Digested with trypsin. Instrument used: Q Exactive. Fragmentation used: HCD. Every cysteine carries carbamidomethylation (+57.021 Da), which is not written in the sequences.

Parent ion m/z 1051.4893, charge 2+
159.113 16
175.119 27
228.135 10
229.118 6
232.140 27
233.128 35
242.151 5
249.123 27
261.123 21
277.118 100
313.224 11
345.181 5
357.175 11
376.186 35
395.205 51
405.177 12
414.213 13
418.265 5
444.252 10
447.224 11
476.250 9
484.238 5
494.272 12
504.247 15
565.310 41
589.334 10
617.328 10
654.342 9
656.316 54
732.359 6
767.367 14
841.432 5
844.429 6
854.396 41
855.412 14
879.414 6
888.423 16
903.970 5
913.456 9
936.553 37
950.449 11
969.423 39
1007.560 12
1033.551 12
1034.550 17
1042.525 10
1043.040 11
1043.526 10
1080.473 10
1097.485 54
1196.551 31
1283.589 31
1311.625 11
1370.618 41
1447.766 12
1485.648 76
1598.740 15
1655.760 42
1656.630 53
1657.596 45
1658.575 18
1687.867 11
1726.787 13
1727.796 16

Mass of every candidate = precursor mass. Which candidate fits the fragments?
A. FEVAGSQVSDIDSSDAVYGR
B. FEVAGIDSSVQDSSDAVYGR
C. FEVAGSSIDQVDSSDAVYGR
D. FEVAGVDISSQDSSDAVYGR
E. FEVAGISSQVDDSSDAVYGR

B: FEVAGIDSSVQDSSDAVYGR. Matched fragment ions of the b and y series: 15 for A, 22 for B, 16 for C, 16 for D and 17 for E.

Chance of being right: 99%
Annotated peaks: b2 277.118, y14 1485.648, y10 1097.485, y3 395.205, y16 1655.760, y13 1370.618, y5 565.310, y8 854.396, y9 969.423, b3 376.186, y11 1196.551, y12 1283.589, a2 249.123, y2 232.140, y1 175.119, y17 isotope 1727.796, y15 1598.740, b5 504.247, y7 767.367, y17 1726.787, y4 494.272, b4 447.224, int(EVAG) 357.175, a6 589.334, y10-NH3 1080.473, b6 617.328, int(VQ) 228.135, a5 476.250, b7 732.359, int(EV) 229.118, int(AGI) 242.151